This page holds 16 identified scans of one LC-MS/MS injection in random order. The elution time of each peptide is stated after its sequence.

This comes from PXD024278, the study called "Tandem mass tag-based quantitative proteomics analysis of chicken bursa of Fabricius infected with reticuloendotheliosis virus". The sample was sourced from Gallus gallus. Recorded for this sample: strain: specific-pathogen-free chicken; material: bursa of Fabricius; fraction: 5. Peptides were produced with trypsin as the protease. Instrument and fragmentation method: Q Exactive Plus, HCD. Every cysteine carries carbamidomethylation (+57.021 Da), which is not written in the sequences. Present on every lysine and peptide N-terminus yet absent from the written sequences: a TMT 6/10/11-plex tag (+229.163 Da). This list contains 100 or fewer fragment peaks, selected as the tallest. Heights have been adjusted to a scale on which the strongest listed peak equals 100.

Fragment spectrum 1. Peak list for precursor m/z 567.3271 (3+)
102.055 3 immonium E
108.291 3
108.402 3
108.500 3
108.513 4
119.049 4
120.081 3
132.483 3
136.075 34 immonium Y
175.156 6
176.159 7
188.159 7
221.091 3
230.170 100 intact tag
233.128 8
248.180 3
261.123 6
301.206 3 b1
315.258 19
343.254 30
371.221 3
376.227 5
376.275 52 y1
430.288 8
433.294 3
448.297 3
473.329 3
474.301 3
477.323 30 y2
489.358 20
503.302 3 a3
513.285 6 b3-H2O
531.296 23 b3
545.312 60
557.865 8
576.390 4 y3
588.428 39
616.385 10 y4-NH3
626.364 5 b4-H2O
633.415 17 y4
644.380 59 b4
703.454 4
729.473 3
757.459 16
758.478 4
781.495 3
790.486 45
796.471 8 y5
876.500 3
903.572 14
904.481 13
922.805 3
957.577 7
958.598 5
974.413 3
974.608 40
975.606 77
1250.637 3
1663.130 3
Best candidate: AETIPYYGVTK (confidence 0.99)
tR = 24.1 min

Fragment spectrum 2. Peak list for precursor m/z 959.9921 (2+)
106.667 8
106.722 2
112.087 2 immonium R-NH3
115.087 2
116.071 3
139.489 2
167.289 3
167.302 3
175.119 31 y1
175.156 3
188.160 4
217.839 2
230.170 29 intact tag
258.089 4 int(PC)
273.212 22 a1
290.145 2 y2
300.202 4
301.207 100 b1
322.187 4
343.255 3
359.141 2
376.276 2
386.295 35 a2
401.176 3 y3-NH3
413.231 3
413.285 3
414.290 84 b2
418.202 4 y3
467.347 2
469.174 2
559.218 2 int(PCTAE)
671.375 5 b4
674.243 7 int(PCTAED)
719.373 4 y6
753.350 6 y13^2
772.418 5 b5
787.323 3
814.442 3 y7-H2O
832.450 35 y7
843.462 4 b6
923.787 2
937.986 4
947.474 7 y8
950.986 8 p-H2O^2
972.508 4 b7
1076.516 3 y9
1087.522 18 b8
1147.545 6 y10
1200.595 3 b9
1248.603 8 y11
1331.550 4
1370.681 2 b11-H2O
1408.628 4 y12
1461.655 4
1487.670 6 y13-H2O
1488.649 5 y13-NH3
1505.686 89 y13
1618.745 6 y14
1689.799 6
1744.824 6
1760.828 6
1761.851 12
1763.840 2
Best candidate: AIPCTAEDLSTLQDR (confidence 0.99)
tR = 23.6 min

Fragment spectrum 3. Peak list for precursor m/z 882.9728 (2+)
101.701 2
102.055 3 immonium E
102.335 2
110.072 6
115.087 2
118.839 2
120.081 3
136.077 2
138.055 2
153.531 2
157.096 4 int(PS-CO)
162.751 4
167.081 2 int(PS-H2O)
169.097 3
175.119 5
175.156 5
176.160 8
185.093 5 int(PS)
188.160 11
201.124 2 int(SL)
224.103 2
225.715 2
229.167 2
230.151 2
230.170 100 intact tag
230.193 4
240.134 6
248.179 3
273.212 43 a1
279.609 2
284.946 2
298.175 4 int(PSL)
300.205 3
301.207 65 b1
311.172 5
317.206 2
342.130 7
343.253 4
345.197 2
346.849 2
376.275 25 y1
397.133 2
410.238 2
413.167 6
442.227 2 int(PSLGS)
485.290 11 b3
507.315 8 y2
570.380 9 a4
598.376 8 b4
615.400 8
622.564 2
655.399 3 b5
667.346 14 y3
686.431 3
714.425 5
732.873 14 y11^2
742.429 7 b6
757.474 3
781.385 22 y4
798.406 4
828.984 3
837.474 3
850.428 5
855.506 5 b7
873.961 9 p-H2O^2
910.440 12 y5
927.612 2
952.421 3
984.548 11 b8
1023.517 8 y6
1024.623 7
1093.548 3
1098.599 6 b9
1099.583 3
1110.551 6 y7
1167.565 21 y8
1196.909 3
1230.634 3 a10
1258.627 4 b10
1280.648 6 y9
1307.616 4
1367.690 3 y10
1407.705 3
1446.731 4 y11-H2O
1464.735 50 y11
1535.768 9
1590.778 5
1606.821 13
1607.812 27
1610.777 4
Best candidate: APSLGSLENCMK (confidence 0.99)
tR = 25.2 min

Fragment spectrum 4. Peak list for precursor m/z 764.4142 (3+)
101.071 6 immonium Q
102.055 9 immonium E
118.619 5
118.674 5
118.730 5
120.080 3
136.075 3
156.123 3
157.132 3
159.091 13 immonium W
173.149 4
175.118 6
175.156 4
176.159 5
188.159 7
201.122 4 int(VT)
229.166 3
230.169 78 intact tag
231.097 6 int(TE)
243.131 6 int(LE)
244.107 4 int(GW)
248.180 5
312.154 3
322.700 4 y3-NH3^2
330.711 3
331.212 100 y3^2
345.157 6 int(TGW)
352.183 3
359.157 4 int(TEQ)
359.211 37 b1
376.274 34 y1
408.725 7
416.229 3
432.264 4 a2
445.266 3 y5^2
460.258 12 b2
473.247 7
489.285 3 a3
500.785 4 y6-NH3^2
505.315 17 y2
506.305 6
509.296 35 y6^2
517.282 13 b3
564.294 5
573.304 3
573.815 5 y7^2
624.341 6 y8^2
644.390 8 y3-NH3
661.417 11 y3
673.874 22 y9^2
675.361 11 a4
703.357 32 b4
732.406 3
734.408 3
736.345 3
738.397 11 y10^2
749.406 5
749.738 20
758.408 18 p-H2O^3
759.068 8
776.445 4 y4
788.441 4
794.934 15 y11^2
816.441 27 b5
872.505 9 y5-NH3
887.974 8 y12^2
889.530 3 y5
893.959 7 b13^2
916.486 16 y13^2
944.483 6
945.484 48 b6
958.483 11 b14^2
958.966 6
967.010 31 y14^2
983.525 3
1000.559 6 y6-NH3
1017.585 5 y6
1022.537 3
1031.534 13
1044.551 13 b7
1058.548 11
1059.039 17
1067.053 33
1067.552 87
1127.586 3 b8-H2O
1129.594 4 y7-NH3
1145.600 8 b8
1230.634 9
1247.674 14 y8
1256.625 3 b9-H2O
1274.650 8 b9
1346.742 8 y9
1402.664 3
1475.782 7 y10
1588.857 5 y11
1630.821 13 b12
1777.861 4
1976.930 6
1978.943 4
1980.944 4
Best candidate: ETGWLEVTEQLDREK (confidence 0.99)
tR = 28.1 min

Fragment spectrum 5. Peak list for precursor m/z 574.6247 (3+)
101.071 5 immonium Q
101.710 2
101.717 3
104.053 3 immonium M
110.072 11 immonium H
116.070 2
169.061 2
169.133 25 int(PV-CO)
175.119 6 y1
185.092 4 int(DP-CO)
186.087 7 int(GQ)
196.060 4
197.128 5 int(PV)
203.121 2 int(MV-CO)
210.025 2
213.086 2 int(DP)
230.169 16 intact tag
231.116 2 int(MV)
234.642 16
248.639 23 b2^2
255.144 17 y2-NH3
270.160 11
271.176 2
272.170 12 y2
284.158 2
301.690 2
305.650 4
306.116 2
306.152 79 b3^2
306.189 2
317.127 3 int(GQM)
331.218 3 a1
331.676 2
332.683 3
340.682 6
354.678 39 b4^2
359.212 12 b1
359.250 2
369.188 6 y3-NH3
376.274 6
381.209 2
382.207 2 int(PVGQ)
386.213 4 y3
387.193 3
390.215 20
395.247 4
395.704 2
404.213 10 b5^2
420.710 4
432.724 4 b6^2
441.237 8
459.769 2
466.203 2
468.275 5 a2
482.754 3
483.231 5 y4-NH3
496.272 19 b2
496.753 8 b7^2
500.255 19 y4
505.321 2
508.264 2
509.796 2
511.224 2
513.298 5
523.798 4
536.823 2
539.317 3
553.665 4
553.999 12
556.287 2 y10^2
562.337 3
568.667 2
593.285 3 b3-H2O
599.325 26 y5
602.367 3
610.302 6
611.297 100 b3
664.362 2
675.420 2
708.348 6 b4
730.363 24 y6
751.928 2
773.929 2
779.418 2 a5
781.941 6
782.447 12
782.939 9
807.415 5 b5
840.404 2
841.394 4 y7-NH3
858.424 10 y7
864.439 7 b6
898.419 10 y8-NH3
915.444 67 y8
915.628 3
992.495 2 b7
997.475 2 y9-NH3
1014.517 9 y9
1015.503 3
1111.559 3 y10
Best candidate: EHDPVGQMVNNPR (confidence 0.99)
tR = 12.4 min

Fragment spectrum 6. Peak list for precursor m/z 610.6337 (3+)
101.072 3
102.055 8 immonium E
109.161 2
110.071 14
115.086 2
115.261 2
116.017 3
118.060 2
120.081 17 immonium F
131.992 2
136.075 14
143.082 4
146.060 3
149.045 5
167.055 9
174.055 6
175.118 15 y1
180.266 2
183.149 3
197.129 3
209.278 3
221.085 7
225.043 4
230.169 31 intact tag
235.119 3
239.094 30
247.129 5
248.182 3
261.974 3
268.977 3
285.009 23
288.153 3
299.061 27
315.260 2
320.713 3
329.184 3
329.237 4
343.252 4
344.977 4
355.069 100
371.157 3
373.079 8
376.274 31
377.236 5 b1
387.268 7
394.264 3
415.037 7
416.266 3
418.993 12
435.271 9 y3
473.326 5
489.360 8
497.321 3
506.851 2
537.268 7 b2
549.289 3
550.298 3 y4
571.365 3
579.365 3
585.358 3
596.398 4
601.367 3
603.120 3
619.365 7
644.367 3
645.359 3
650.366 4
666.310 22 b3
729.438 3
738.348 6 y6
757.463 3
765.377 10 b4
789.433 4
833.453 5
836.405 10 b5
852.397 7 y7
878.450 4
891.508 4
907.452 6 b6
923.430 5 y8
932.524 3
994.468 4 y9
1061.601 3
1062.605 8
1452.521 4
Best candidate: FCEVAAANGMDIFR (confidence 0.99)
tR = 29.9 min

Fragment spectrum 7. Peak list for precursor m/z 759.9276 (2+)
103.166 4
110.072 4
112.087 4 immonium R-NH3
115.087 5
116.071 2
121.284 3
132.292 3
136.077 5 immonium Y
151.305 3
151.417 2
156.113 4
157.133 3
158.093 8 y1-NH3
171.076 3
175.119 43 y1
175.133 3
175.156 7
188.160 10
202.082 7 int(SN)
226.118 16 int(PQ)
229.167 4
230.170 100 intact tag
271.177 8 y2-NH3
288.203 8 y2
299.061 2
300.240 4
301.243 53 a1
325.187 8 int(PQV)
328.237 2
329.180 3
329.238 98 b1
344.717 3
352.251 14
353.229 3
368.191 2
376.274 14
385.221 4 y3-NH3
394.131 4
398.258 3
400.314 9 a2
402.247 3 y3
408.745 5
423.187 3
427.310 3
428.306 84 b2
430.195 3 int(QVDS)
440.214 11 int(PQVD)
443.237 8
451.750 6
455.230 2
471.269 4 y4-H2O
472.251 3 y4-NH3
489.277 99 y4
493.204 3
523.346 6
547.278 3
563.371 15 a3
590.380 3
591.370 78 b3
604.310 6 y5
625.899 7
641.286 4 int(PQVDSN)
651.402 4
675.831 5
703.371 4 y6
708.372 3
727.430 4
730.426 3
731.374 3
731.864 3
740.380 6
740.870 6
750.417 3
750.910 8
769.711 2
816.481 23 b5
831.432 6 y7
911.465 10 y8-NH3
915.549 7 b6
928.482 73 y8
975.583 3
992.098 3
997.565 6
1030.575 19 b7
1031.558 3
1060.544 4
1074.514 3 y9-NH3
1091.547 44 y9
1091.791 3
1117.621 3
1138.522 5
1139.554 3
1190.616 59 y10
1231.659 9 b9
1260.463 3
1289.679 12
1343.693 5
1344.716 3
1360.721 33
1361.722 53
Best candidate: VVYPQVDSNLR (confidence 0.99)
tR = 21.3 min

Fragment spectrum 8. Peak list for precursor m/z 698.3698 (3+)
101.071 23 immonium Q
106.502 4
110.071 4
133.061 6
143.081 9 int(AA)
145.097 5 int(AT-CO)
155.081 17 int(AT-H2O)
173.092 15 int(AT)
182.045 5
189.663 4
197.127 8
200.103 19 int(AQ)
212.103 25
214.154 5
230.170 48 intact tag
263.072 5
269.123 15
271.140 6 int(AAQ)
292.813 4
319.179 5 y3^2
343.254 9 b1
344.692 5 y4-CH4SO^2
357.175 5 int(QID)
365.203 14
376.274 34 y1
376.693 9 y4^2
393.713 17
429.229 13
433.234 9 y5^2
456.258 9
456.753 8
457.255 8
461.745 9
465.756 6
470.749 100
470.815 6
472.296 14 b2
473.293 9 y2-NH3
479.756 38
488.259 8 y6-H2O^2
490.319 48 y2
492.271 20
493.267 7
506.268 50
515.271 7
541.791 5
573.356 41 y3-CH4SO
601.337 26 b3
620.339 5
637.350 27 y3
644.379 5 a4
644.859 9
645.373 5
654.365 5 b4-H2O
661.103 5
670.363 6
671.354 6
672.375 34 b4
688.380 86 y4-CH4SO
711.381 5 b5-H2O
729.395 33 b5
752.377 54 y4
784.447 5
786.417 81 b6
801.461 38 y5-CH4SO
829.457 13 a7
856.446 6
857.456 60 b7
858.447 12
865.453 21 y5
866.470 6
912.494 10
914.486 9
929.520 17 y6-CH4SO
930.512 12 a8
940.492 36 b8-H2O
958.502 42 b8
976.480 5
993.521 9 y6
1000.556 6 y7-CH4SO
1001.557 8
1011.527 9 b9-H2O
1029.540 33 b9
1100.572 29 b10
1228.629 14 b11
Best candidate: LEEAGGATAAQIDM[Oxidation]NK (confidence 0.99)
tR = 19.4 min

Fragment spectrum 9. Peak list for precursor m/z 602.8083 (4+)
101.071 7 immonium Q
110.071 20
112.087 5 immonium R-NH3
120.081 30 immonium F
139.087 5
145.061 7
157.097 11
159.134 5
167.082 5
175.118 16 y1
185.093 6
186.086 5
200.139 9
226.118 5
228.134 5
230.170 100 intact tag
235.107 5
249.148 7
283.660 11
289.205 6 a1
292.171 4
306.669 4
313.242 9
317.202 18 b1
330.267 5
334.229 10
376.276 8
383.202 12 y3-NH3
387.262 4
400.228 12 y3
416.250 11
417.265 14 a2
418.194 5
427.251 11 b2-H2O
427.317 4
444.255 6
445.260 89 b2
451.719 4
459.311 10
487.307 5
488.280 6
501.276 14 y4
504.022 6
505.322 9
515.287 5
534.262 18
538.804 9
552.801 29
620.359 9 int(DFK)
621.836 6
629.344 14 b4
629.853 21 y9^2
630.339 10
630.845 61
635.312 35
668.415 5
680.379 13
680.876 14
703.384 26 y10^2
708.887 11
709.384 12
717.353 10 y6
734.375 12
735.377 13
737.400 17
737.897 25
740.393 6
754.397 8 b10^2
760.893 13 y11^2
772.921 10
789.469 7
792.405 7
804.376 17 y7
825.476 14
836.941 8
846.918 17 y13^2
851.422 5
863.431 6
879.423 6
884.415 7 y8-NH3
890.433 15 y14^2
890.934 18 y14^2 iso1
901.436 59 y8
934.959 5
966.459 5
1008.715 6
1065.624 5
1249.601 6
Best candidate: SQPSSGDDFKPSSETPQR (confidence 0.99)
tR = 13.0 min

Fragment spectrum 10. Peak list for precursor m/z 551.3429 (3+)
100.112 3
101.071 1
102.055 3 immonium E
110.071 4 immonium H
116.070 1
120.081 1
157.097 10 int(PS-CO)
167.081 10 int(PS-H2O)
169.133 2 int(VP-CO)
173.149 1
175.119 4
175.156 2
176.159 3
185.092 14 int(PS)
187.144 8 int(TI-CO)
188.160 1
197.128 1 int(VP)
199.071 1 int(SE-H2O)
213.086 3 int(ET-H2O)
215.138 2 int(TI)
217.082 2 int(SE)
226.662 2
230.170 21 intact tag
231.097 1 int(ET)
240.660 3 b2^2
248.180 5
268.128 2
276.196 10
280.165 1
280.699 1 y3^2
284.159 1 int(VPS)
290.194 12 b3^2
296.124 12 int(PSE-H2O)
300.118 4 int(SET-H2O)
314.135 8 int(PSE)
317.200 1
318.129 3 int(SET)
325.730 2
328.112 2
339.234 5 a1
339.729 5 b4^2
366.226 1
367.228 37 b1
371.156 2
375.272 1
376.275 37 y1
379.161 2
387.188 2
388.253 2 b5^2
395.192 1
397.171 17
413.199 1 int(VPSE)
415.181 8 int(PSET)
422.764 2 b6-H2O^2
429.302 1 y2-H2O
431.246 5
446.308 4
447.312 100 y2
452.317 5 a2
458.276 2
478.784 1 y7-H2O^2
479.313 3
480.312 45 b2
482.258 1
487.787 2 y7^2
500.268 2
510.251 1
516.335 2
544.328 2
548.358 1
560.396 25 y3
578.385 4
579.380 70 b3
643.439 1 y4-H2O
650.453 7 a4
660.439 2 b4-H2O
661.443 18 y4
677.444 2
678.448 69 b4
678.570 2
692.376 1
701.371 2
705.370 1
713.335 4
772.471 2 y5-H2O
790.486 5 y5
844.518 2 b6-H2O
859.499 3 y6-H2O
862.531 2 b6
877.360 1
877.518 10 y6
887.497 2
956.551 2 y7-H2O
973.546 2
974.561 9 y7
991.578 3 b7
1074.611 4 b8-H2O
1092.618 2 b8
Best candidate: HIVVPSETIAK (confidence 0.99)
tR = 20.1 min

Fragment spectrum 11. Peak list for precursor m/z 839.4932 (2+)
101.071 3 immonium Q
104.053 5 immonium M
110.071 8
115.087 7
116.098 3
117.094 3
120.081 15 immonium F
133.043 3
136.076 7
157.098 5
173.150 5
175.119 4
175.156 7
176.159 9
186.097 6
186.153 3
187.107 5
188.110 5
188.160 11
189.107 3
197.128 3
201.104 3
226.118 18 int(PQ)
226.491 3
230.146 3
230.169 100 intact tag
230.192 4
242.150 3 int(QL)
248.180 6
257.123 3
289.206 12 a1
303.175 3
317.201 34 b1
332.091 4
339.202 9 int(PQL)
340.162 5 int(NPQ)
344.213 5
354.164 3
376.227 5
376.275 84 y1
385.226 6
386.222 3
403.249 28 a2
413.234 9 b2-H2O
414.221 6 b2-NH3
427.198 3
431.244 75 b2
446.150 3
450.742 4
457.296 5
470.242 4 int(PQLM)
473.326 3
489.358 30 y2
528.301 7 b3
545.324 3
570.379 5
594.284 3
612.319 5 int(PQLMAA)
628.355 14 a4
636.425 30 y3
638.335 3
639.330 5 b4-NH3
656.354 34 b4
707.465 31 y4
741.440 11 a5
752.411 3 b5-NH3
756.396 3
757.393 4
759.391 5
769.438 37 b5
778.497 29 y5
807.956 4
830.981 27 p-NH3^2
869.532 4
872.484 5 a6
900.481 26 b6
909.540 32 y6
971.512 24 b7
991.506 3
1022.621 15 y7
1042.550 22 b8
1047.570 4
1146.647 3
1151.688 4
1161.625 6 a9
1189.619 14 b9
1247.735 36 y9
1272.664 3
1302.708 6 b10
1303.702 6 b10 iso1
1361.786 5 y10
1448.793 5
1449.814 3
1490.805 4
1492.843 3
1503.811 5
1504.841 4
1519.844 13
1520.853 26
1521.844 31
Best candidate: SNPQLMAAFIK (confidence 0.99)
tR = 29.6 min

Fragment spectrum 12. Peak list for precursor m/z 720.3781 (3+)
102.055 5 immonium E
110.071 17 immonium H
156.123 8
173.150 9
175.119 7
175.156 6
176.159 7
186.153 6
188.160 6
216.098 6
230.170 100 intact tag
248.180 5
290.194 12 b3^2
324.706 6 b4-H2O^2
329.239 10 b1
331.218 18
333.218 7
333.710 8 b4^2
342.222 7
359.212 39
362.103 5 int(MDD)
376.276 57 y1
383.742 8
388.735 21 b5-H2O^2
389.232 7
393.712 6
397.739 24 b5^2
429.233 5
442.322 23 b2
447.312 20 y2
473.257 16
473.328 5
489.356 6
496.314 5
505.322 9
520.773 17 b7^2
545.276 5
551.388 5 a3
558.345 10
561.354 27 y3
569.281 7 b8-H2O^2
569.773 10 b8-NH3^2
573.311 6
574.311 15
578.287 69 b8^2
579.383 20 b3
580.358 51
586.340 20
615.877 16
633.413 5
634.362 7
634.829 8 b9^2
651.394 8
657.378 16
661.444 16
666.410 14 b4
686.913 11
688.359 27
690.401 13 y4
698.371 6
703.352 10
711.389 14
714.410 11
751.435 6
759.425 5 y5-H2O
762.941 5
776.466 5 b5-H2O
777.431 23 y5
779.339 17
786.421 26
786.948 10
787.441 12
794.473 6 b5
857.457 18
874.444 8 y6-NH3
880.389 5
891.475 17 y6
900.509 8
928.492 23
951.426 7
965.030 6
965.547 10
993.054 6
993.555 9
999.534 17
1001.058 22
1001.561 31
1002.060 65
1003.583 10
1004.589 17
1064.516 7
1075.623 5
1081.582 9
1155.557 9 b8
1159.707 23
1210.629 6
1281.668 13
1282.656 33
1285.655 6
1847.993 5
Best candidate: VLHSQMDDLNSENAK (confidence 0.99)
Likely co-fragmented peptide: ENLAEAAAPAKEEK [z=3] - b2 (473.26), y2 (505.32), b3 (586.34), y3 (634.36), b4 (657.38), b5 (786.42), b6 (857.46), b7 (928.49), b8 (999.53), y6 (1159.71)
tR = 17.2 min

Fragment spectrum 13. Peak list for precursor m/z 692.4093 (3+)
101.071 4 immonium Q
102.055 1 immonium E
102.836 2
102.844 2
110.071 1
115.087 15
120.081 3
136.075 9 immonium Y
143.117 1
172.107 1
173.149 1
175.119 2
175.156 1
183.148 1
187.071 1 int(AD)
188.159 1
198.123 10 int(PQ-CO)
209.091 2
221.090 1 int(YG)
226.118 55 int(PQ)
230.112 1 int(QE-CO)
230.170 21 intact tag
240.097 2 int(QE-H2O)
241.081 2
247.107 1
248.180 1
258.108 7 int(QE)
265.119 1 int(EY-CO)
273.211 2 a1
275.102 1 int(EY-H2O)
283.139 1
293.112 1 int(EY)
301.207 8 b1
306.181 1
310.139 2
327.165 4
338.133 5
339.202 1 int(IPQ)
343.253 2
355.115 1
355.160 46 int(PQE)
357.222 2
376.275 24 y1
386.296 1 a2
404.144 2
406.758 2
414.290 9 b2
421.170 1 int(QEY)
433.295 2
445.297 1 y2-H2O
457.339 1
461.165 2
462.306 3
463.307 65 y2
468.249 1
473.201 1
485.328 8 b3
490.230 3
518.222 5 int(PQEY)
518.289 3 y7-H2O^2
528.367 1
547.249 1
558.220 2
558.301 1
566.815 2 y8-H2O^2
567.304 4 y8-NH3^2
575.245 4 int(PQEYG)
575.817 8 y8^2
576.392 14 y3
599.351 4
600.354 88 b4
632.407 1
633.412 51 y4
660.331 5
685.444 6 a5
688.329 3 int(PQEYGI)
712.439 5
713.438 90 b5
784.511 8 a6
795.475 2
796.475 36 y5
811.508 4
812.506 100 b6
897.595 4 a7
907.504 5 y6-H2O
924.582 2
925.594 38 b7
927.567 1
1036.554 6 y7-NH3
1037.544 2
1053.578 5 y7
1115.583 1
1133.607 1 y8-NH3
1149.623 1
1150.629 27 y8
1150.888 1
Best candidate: ALADIVIPQEYGISK (confidence 0.99)
tR = 31.6 min

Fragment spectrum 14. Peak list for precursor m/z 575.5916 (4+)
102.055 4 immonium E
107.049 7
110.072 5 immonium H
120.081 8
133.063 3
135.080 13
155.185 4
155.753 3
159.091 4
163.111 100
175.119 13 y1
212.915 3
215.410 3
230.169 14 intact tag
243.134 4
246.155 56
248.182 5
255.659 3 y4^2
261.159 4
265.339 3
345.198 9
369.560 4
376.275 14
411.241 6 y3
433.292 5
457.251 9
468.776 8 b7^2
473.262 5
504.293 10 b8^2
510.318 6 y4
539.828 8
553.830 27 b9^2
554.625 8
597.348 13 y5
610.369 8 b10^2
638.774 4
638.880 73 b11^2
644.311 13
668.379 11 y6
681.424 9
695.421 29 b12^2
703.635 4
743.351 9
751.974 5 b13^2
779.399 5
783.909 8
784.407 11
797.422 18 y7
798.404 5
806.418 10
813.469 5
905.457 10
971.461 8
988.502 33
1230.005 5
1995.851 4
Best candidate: GRPLGPEAVLGLLEASVVHR (confidence 0.99)
tR = 34.1 min

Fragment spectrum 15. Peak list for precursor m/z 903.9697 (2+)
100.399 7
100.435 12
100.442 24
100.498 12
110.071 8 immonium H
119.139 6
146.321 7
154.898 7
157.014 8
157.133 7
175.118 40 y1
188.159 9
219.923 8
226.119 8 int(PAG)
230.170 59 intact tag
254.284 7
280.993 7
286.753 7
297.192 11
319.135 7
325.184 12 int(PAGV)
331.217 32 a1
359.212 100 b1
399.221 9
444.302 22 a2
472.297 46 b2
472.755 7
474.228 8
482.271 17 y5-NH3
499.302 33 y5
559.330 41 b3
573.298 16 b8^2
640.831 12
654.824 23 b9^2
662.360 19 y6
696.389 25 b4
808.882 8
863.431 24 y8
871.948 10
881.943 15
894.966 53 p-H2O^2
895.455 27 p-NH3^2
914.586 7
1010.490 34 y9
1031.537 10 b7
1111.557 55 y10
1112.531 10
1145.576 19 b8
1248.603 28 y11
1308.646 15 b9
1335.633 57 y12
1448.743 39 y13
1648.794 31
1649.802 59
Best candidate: EISHTFSNYPAGVR (confidence 0.99)
tR = 16.8 min

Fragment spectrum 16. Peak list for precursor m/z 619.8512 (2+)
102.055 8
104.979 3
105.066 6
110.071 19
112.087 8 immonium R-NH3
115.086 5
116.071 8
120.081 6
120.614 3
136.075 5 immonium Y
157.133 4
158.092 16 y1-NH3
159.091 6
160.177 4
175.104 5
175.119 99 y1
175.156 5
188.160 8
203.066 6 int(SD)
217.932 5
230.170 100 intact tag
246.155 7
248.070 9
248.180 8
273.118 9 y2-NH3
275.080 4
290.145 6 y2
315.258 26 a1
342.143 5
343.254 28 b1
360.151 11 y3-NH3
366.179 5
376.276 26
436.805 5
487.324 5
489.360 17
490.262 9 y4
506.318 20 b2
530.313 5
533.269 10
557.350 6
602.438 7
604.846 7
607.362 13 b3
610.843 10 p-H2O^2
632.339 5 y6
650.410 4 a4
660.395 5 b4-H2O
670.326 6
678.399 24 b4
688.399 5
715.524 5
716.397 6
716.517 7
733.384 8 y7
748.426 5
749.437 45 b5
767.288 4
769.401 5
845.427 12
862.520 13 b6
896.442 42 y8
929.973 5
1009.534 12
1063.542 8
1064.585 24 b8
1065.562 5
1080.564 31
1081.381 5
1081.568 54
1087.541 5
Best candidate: IYTAALSDR (confidence 0.99)
tR = 20.0 min